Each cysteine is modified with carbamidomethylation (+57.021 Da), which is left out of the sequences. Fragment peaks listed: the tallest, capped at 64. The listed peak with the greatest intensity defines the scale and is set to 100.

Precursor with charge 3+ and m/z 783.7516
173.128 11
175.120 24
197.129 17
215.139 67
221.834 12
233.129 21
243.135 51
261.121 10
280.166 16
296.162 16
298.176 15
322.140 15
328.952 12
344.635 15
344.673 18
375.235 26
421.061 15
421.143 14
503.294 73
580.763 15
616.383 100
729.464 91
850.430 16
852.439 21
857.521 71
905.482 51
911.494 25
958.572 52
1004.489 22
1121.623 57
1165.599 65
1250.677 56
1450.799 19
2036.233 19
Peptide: EIAASLWQSLEYTQILQTVR (99%)
Modifications: none
Elemental formula: C106H169N27O33
Monoisotopic mass: 2348.2376 Da
Organism: Homo sapiens
Residues the ladder does not order: E1-I2, A3-Q8, S9-L10, T18-V19
Peak annotations: y5 at 616.383; y6 at 729.464; y4 at 503.294; y7 at 857.521; a2 at 215.139; y9 at 1121.623; y10 at 1250.677; y8 at 958.572; b2 at 243.135; y3 at 375.235; y1 at 175.120; y12 at 1450.799; b3-H2O at 296.162

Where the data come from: This sample is of Homo sapiens origin. Conditions of this sample: run type: fraction series; strain: Hep3B; material: cells; health: hepatocellular carcinoma; method: Q Exactive, data-dependent LC-MS/MS; fraction: fraction 18. Fragmented by HCD.